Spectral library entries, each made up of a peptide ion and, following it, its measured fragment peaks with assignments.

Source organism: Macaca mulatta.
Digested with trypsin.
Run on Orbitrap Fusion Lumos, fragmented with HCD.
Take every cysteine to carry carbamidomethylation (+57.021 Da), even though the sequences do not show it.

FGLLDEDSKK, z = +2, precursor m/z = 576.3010
MZ 110.07 INT 1365
MZ 120.08 INT 7035 imm F
MZ 120.09 INT 433
MZ 129.10 INT 3589 y1-18
MZ 130.09 INT 759 y1-17
MZ 133.04 INT 412
MZ 136.08 INT 1124
MZ 143.12 INT 514
MZ 147.11 INT 1545 y1
MZ 171.15 INT 731
MZ 177.10 INT 952 a2
MZ 178.20 INT 722
MZ 178.22 INT 1008
MZ 186.13 INT 729
MZ 191.09 INT 554
MZ 199.18 INT 1293
MZ 205.10 INT 4355 b2
MZ 216.13 INT 610 int SK
MZ 219.08 INT 746
MZ 229.12 INT 451 int LD
MZ 234.14 INT 529
MZ 235.12 INT 1880
MZ 235.14 INT 580
MZ 273.16 INT 532
MZ 275.21 INT 683 y2
MZ 304.16 INT 784
MZ 318.18 INT 4611 b3
MZ 362.24 INT 1526 y3
MZ 403.27 INT 465
MZ 417.21 INT 465
MZ 417.72 INT 874 y7^2
MZ 430.23 INT 471
MZ 474.26 INT 2219 y8^2
MZ 477.27 INT 1042 y4
MZ 492.70 INT 378
MZ 493.19 INT 576
MZ 502.77 INT 2203 y9^2
MZ 520.24 INT 617
MZ 530.25 INT 452
MZ 544.81 INT 654
MZ 556.74 INT 486
MZ 557.23 INT 561
MZ 562.33 INT 391
MZ 565.75 INT 2217
MZ 566.74 INT 442
MZ 588.30 INT 428 y5-18
MZ 599.30 INT 439
MZ 606.31 INT 2534 y5
MZ 703.33 INT 572 y6-18
MZ 721.34 INT 9916 y6
MZ 733.33 INT 1446
MZ 733.83 INT 751
MZ 756.41 INT 528
MZ 756.89 INT 375
MZ 774.35 INT 416
MZ 782.86 INT 369
MZ 833.41 INT 1225
MZ 834.24 INT 475
MZ 834.42 INT 9999 y7
MZ 879.35 INT 396
MZ 934.44 INT 426
MZ 947.50 INT 2295 y8
MZ 954.46 INT 693
MZ 1004.52 INT 5146 y9
P(correct): 0.99

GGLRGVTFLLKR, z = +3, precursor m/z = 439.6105
MZ 120.07 INT 657
MZ 120.08 INT 7651 imm F
MZ 127.20 INT 410
MZ 129.10 INT 2428
MZ 130.06 INT 736
MZ 134.18 INT 396
MZ 136.08 INT 750
MZ 155.12 INT 624
MZ 159.09 INT 572
MZ 170.06 INT 875
MZ 175.12 INT 5527 y1
MZ 178.21 INT 4270
MZ 221.13 INT 932 int TF-28
MZ 227.02 INT 534
MZ 233.17 INT 663
MZ 234.12 INT 825
MZ 239.11 INT 912
MZ 249.12 INT 644 int TF
MZ 251.15 INT 1598
MZ 255.14 INT 1143
MZ 256.67 INT 2407
MZ 265.20 INT 733 y4^2
MZ 287.01 INT 610
MZ 292.11 INT 947
MZ 303.21 INT 3265 y2
MZ 307.19 INT 1005
MZ 307.70 INT 643
MZ 321.19 INT 898 b7^2
MZ 338.73 INT 1106 y5^2
MZ 354.14 INT 2672
MZ 363.21 INT 630
MZ 371.73 INT 809
MZ 380.73 INT 700
MZ 384.24 INT 656 b4
MZ 416.30 INT 9999 y3
MZ 421.22 INT 982
MZ 423.24 INT 1314
MZ 433.94 INT 644 prec-17^3
MZ 441.26 INT 757 b5
MZ 488.32 INT 782
MZ 512.34 INT 1601
MZ 529.38 INT 8706 y4
MZ 540.33 INT 2014 b6
MZ 597.35 INT 991
MZ 609.73 INT 709
MZ 613.37 INT 826
MZ 623.37 INT 2870 b7-18
MZ 641.38 INT 5201 b7
MZ 676.45 INT 3353 y5
MZ 721.40 INT 943
MZ 760.45 INT 836 a8
MZ 761.45 INT 877
MZ 777.50 INT 1127 y6
MZ 788.44 INT 5386 b8
MZ 901.52 INT 1395 b9
MZ 1004.54 INT 663
P(correct): 0.99

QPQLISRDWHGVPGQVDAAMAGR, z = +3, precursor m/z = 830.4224
MZ 159.09 INT 298 imm W
MZ 169.13 INT 266
MZ 175.12 INT 318 y1
MZ 178.21 INT 1106
MZ 208.11 INT 1218 b2-18
MZ 217.14 INT 402
MZ 235.14 INT 1001
MZ 244.09 INT 278
MZ 263.14 INT 736
MZ 283.14 INT 781 int PGQ
MZ 303.18 INT 272 y3
MZ 337.15 INT 908 b3-17
MZ 381.17 INT 291 int WHG
MZ 450.23 INT 377 b4-17
MZ 460.75 INT 304 b8-18^2
MZ 497.24 INT 293 int PGQVD
MZ 505.26 INT 278 y5
MZ 536.77 INT 1620 y11^2
MZ 576.29 INT 1653 y6
MZ 584.34 INT 355
MZ 608.82 INT 782
MZ 622.32 INT 334 b10-18^2
MZ 622.82 INT 1109 b10-17^2
MZ 642.32 INT 289
MZ 650.83 INT 795 b11-18^2
MZ 651.33 INT 3847 b11-17^2
MZ 659.84 INT 618 b11^2
MZ 686.37 INT 358
MZ 686.86 INT 1396
MZ 691.32 INT 1036 y7
MZ 700.36 INT 947 b12-18^2
MZ 700.86 INT 2163 b12-17^2
MZ 709.37 INT 442 b12^2
MZ 776.38 INT 288 y15^2
MZ 790.39 INT 857 y8
MZ 793.40 INT 448
MZ 818.74 INT 298
MZ 824.42 INT 3850 prec-18^3
MZ 824.75 INT 8368 prec-17^3
MZ 842.42 INT 272
MZ 918.45 INT 319 y9
MZ 921.48 INT 1097 b8-17
MZ 938.51 INT 679 b8
MZ 948.47 INT 276 b17-18^2
MZ 955.46 INT 545 y18^2
MZ 975.47 INT 978 y10
MZ 1012.00 INT 415 y19^2
MZ 1012.50 INT 633 y19^2 isotope
MZ 1026.49 INT 254
MZ 1027.48 INT 374
MZ 1055.49 INT 379 y11-17
MZ 1068.53 INT 282
MZ 1072.52 INT 9999 y11
MZ 1107.56 INT 926 b9-17
MZ 1123.57 INT 259 y21-18^2
MZ 1124.58 INT 445 b9
MZ 1132.57 INT 1000 y21^2
MZ 1155.53 INT 319
MZ 1156.53 INT 584
MZ 1228.61 INT 1299 y13
MZ 1372.72 INT 564
MZ 1400.71 INT 918 b12-17
MZ 1417.72 INT 444 b12
MZ 1418.73 INT 467 b12 isotope
P(correct): 0.99

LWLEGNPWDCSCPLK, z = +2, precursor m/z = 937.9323
MZ 159.09 INT 721 imm W
MZ 171.95 INT 381
MZ 178.22 INT 2741
MZ 183.11 INT 362
MZ 187.09 INT 1060
MZ 255.15 INT 418
MZ 272.18 INT 3835 a2
MZ 300.17 INT 7909 b2
MZ 306.29 INT 439
MZ 320.05 INT 454
MZ 352.17 INT 455
MZ 353.38 INT 442
MZ 357.25 INT 1399 y3
MZ 371.17 INT 456
MZ 399.17 INT 478 int PWD
MZ 403.66 INT 491
MZ 413.25 INT 1044 b3
MZ 414.20 INT 777 int LEGN
MZ 429.21 INT 738 int WLE
MZ 516.19 INT 494
MZ 517.28 INT 975 y4
MZ 537.25 INT 471
MZ 582.26 INT 1043
MZ 583.25 INT 622
MZ 604.31 INT 942 y5
MZ 668.34 INT 809
MZ 713.36 INT 587 b6
MZ 764.35 INT 1877 y6
MZ 806.26 INT 809 int PWDCSC
MZ 879.37 INT 1991 y7
MZ 907.57 INT 618
MZ 1065.44 INT 787 y8
MZ 1126.04 INT 812
MZ 1162.21 INT 774
MZ 1162.50 INT 9999 y9
MZ 1276.55 INT 801 y10
MZ 1277.54 INT 796
MZ 1333.57 INT 3813 y11
MZ 1462.60 INT 2549 y12
MZ 1575.69 INT 2563 y13
P(correct): 0.99